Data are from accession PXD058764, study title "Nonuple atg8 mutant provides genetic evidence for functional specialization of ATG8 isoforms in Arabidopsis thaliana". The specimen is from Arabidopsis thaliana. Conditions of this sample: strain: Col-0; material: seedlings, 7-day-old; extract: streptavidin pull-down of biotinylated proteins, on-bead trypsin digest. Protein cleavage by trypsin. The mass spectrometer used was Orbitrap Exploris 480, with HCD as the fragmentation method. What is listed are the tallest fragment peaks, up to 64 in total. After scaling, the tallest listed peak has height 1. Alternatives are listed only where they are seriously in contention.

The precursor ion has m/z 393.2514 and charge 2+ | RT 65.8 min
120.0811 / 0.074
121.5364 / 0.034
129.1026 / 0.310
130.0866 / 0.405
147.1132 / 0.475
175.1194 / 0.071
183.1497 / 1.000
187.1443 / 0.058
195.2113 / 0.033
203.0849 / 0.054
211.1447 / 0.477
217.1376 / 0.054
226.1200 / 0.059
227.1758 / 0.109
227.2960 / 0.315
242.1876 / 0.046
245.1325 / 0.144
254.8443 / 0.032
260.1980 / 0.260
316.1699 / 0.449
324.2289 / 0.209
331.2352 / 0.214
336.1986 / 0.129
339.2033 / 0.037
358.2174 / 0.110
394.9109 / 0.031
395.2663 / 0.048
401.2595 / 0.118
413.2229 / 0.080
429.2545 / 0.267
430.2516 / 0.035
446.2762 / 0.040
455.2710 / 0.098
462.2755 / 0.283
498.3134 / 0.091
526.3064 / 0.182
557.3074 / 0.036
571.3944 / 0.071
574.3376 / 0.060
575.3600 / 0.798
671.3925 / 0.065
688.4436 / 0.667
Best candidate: PLIMALK - 50% or PLLMAIK - 50%
Measured neutral mass: 784.488 Da
Fragment matches for the first candidate: 183.15 = a2, 575.36 = y5, 688.44 = y6, 211.14 = b2, 147.11 = y1, 316.17 = internal IMA, 130.09 = y1-NH3, 129.10 = y1-H2O, 462.28 = y4, 429.25 = internal LIMA, 260.20 = y2, 331.24 = y3, 324.23 = b3, 526.31 = b5, 245.13 = internal IM, 358.22 = internal LIM, 227.18 = internal LI, 455.27 = b4, 498.31 = a5, 203.08 = internal MA, 217.14 = internal IM-CO, 242.19 = y2-H2O